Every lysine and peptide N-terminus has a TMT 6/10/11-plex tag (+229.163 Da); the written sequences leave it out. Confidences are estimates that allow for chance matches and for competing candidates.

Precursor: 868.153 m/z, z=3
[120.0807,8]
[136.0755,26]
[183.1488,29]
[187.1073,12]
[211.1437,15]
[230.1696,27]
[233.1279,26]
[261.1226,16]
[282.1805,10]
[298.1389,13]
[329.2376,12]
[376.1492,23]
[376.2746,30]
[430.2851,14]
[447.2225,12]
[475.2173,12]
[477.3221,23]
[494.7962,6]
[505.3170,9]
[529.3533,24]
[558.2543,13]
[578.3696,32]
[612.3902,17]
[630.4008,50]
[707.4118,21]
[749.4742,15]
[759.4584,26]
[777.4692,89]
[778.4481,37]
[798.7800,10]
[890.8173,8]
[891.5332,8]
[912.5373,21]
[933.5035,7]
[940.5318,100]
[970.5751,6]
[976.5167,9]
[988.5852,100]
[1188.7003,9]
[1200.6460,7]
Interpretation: VTVTFYPYDVTVPIAETTK
Conf.: 0.99
Runners-up: none found
Elemental formula: C117[13C]8H194N22[15N]2O35
Theoretical neutral mass: 2601.4348 Da
Share of listed intensity explained: 90%
Bonds covered: 15 of 18
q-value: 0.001
Labelled peaks:
ion	m/z
F immonium	120.0807
Y immonium	136.0755
int PI-CO	183.1488
int PI	211.1437
whole tag	230.1696
int YP-CO	233.1279
int YP	261.1226
int PIA	282.1805
b1	329.2376
int PYD	376.1492
y1	376.2746
b2	430.2851
int PYDV	475.2173
y2	477.3221
y7^2+	494.7962
b3	529.3533
y3	578.3696
b4-H2O	612.3902
b4	630.4008
y4	707.4118
a5	749.4742
b5-H2O	759.4584
b5	777.4692
y5	778.4481
y6	891.5332
a6	912.5373
b6	940.5318
y7-H2O	970.5751
y7	988.5852
y9	1188.7003
b8	1200.6460

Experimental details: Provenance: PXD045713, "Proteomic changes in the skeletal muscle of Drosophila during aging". organism=Drosophila melanogaster. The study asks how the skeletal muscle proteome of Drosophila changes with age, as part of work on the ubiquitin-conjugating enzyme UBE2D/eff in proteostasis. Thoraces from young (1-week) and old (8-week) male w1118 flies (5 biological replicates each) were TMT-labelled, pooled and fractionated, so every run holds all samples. Digested with trypsin. Instrument and fragmentation method: Orbitrap Fusion, HCD.